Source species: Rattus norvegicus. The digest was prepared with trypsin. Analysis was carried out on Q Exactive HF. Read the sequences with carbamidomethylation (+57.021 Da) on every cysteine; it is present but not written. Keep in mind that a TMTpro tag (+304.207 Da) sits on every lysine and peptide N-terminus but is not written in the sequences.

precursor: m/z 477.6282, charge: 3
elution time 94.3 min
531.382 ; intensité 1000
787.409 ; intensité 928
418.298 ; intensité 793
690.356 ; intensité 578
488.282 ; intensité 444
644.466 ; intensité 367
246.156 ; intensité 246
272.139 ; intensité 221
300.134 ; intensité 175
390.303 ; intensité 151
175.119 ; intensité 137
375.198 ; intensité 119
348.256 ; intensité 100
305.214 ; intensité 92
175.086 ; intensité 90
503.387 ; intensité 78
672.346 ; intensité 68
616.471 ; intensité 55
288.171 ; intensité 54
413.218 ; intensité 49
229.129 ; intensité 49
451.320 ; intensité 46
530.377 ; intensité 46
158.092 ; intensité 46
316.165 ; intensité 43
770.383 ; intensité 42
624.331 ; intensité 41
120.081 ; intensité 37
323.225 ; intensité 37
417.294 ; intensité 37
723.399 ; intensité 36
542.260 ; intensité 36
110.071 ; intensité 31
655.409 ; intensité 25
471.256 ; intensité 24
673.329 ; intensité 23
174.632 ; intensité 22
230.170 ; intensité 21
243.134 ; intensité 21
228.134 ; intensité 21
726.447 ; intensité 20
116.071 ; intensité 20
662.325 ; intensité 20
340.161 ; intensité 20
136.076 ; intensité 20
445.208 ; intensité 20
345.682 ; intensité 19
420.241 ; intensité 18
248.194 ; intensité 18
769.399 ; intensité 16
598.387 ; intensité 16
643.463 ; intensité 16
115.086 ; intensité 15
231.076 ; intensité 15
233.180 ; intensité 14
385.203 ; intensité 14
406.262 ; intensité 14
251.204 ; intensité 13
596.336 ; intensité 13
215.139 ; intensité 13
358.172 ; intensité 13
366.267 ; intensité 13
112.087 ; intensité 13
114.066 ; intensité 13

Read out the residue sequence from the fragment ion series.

The precursor's neutral mass is 1429.863 Da, given m/z 477.6282 and charge 3+.

Reading from the C-terminal end, the y series starts at water plus a proton (19.018):
y1 175.119: +156.101 = R
y2 246.156: +71.037 = A
y3 375.198: +129.042 = E
y4 488.282: +113.084 = L/I
y? 690.356: +202.074 = a gap that could be A + M, or D + S
y? 787.409: +97.053 = P
Step from the final y ion to the whole peptide (MH+): 643.46 = an open gap

Reading from the N-terminal end, the b series starts at a proton (1.007):
b1 418.298: +417.291 = L/I with the terminal +304.21
b2 531.382: +113.084 = L/I
b3 644.466: +113.084 = L/I

What the steps support is LLLP<202.074>LEAR; they leave the rest open. Read L as L or I.

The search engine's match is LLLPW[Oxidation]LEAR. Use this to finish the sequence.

W[Oxidation] accounts for the 202.074 gap (calc. 202.074).
The peptide's calculated mass is 1429.862 Da.

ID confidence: fairly high, 90%
Peak annotations:
112.087 immonium R-17
158.092 y_1-17
175.119 y_1
215.139 internal-LE-28
229.129 y_2-17
243.134 internal-LE
246.156 y_2
272.139 internal-PW[Oxidation]-28
288.171 internal-W[Oxidation]L-28
300.134 internal-PW[Oxidation]
305.214 cleaved tag
316.165 internal-W[Oxidation]L
345.682 y_5(2+)
358.172 y_3-17
375.198 y_3
385.203 y_6-18(2+)
390.303 a_1
413.218 internal-LPW[Oxidation]
418.298 b_1
445.208 internal-W[Oxidation]LE
471.256 y_4-17
488.282 y_4
503.387 a_2
531.382 b_2
542.260 internal-PW[Oxidation]LE
616.471 a_3
644.466 b_3
672.346 y_5-18
673.329 y_5-17
690.356 y_5
769.399 y_6-18
770.383 y_6-17
787.409 y_6